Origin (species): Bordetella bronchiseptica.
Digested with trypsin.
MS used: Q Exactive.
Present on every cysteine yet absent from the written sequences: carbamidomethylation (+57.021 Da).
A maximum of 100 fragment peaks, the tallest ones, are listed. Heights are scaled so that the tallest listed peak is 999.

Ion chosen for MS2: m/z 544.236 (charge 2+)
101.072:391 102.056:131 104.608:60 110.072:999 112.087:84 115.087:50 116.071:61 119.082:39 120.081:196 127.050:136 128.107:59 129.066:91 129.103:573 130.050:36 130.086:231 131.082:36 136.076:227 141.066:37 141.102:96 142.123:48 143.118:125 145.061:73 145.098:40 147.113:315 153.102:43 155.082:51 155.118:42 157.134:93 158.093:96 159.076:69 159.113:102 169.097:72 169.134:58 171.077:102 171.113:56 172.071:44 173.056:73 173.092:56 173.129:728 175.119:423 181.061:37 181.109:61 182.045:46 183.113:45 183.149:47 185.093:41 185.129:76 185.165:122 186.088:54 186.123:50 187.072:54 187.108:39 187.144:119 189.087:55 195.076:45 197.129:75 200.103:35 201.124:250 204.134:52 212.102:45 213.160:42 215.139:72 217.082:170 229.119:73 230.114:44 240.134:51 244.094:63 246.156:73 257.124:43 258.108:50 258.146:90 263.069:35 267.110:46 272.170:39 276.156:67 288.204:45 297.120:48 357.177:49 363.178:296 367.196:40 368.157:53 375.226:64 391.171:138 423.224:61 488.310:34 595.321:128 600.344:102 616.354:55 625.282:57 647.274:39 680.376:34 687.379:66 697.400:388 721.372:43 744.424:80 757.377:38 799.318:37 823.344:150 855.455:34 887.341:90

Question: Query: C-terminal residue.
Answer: Lysine, symbol K.

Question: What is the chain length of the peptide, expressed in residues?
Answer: Residues: 9.

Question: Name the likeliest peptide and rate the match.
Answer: TVDM[Oxidation]SDFEK (99%)

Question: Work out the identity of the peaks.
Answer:
102.056: Imm-E
120.081: Imm-F
129.103: y1-H2O+
130.086: y1-NH3+
147.113: y1+
173.129: a2+
183.113: b2-H2O+
201.124: b2+
258.146: y2-H2O+
276.156: y2+
423.224: y3+
625.282: y5+
823.344: y7-CH4SO+
887.341: y7+

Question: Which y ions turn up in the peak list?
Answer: y1, y2, y3, y5 and y7.

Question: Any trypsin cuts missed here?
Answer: The peptide contains none.

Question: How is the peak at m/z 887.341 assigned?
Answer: At m/z 887.341: y7+, corresponding to the last 7 residues (DMSDFEK), charge 1+.

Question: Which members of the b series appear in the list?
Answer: b2.